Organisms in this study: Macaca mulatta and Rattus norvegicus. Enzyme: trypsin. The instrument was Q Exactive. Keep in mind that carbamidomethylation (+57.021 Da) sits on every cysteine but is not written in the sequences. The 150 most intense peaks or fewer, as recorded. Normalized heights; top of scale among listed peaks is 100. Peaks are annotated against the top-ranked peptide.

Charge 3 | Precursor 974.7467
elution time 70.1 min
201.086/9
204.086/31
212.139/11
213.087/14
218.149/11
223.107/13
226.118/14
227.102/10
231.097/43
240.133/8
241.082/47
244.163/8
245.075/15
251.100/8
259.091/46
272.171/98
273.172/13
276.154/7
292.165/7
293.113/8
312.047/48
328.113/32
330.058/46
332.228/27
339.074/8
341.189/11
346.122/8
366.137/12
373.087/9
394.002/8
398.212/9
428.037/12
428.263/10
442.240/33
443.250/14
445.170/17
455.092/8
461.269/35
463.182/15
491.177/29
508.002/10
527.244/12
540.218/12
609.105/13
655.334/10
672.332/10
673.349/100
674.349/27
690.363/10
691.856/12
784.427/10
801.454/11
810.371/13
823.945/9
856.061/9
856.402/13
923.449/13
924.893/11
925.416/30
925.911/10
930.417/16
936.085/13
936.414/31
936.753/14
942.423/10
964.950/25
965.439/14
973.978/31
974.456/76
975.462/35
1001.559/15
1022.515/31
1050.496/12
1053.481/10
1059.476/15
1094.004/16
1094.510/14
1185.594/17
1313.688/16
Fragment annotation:
y3 +GKK: 332.228
y4 +E: 461.269
y6 +PD: 673.349
y9 +SLK: 1001.559
b2 +EE: 259.091
b3 +S: 346.122
y6-H2O: 655.334
y19-H3PO4^2: 1050.496
y20-H3PO4^2: 1094.004
b2-H2O: 241.082
b3-H2O: 328.113
b4-H2O: 491.177
a2: 231.097
int. PDEGK: 527.244
y6 13C: 674.349
y20-H3PO4^2 13C: 1094.510
What it could be:
1. EESYESS(+79.97)GEHESLTM(+15.99)ESLKPDEGKK (prob. 35%)
2. EESYESSGEHES(+79.97)LTM(+15.99)ESLKPDEGKK (prob. 30%)
3. EESYESSGEHESLT(+79.97)M(+15.99)ESLKPDEGKK (prob. 20%)
4. something else (prob. 15%)
Protein: Microtubule-associated protein 2 (Map2, P15146); Protein positions: 1135-1159; Species: Rattus norvegicus